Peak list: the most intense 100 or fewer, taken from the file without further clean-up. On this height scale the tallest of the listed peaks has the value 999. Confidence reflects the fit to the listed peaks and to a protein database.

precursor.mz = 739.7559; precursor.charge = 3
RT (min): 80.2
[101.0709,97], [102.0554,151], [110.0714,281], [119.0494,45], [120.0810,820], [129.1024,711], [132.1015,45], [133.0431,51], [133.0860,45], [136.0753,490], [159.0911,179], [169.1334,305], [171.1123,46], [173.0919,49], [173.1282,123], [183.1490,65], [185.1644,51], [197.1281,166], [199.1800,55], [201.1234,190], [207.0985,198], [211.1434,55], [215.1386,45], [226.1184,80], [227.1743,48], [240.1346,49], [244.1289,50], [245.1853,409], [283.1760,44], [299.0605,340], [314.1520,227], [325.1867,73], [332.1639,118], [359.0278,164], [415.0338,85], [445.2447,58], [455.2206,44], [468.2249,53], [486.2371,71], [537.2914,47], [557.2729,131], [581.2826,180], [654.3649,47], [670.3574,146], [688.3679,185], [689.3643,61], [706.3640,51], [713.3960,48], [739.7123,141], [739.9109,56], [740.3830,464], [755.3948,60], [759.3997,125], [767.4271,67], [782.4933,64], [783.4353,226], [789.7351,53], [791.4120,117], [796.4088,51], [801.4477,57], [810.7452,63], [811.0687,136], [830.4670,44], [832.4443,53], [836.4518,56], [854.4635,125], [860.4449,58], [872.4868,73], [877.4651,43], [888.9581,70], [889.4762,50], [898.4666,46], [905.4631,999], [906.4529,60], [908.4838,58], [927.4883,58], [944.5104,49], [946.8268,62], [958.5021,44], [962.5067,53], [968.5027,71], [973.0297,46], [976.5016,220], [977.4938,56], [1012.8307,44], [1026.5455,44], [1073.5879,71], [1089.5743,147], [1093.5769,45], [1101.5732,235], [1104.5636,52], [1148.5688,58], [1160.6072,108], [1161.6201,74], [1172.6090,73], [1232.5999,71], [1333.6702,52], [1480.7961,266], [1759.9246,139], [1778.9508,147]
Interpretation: LSMLTAALAPGAAHFPINPVIL
Conf.: fairly high, 90%
Mods: none | Elemental formula: C104H169N25O26S | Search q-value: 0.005 | Source protein: Cell growth regulator with EF hand domain protein 1 (Cgref1, Q8R1U2) | Residues: 97-118
Fragment ions: imm H (110.07), imm F (120.08), y1 (132.10), a2 (173.13), b2 (201.12), internal-APG (226.12), y2-18 (227.17), internal-TAA (244.13), y2 (245.19), b3-18 (314.15), internal-PIN (325.19), b3 (332.16), b4 (445.24), internal-PGAAHF (581.28), b7-18 (670.36), b7 (688.37), b8-18 (783.44), b8 (801.45), b9-18 (854.46), b9 (872.49), b18(2+) (888.96), b11 (1026.55), b18-17 (1759.92)

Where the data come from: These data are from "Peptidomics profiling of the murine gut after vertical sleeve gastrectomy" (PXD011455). Organism of origin: Mus musculus. The study asks whether raised plasma GLP-1 and PYY after bariatric surgery come from changes in gut hormone production. Peptides were profiled in stomach, intestinal regions and pancreas of mice after vertical sleeve gastrectomy or sham surgery. Sample details: extract: 80% acetonitrile supernatant, HLB solid phase extraction, reduced and alkylated peptides. Prep note: protease digestion skipped. The instrument was Q Exactive.